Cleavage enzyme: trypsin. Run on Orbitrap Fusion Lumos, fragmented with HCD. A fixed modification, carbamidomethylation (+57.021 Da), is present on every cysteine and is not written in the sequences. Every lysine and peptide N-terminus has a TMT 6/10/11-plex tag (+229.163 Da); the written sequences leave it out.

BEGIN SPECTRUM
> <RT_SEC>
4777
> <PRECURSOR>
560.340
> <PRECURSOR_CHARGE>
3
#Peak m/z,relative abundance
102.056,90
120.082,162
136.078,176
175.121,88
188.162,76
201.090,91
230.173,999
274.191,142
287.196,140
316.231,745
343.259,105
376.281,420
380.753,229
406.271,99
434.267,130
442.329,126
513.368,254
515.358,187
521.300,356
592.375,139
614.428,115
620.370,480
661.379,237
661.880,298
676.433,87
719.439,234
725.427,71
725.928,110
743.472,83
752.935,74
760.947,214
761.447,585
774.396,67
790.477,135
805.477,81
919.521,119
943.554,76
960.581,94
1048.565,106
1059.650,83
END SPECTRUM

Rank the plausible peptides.
GFSVVAEEVRK
Probability correct: 0.99
Close rivals: n/a

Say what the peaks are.
102.056 imm E | 120.082 imm F | 201.090 internal AE | 230.173 cleaved tag | 287.196 b1 | 316.231 y3^2 | 376.281 y1 | 380.753 y4^2 | 406.271 a2 | 434.267 b2 | 515.358 y2-NH3 | 521.300 b3 | 592.375 a4 | 614.428 y3-NH3 | 620.370 b4 | 719.439 b5 | 743.472 y4-NH3 | 790.477 b6 | 919.521 b7 | 943.554 y6-NH3 | 960.581 y6 | 1048.565 b8 | 1059.650 y7
Probable co-eluting peptide: IVAYEVNSNNIGR/3 at m/z 559.98, with 175.121 y1 | 442.329 b2 | 513.368 b3 | 676.433 b4 | 774.396 y7 | 805.477 b5